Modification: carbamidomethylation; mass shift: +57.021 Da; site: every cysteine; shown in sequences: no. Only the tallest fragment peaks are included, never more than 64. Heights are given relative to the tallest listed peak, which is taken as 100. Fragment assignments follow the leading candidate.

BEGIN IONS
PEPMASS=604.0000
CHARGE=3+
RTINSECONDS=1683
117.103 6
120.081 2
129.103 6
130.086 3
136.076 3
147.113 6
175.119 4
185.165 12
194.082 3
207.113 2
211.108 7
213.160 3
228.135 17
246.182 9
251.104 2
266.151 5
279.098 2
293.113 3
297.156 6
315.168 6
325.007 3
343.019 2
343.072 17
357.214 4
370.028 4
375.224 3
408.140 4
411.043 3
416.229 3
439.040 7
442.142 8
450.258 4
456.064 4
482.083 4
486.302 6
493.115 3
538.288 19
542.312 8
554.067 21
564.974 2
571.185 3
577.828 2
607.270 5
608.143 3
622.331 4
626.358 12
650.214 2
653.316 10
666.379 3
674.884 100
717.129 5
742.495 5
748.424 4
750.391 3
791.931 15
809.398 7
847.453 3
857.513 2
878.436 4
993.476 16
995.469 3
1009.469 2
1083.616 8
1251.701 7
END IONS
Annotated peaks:
* 175.119 = y1 +R
* 486.302 = y4 +PLT
* 742.495 = y6 +KK
* 857.513 = y7 +D
* 1083.616 = y9 +PE
* 542.312 = y9(2+)
* 577.828 = y10(2+) +A
* 1251.701 = y11 +P
* 626.358 = y11(2+)
* 674.884 = y12(2+) +P
* 748.424 = y13(2+) +F
* 791.931 = y14(2+) +S
* 228.135 = b2 +VQ
* 315.168 = b3 +S
* 666.379 = y12-NH3(2+)
* 847.453 = y15-NH3(2+)
* 211.108 = b2-NH3
* 297.156 = b3-H2O
* 266.151 = int PPA
* 607.270 = int PPAPED
* 120.081 = immonium F
What it could be:
1. VQSFPPAPEDKKPLTR: very strong, 99%
PTMs: none
Calculated monoisotopic mass: 1808.9785 Da
Share of listed intensity explained: 49%
Protein: Beta-arrestin-1 (ARRB1, P49407)
Position in protein: 84-99
Taxon: Homo sapiens
Order not shown by the fragments: V1-Q2, P8-E9, P13-T15

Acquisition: Organism: Homo sapiens. Fragmentation | HCD.